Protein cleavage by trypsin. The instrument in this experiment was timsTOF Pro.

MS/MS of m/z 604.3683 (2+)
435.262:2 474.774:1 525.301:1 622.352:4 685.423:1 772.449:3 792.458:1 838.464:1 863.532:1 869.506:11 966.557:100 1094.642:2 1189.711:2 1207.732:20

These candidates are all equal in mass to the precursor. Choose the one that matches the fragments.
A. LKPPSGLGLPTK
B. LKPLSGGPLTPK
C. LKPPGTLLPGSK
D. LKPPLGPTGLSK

A fits best. Matched b and y fragment ions: 7 for A, 5 for B, 5 for C and 5 for D.

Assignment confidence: 0.99
Fragment matches:
y9 2+: 435.262
y10-H2O 2+: 474.774
int(PSGLGL): 525.301
y7: 685.423
y8: 772.449
b9: 863.532
y9: 869.506
y10: 966.557
y11: 1094.642
precursor: 1207.732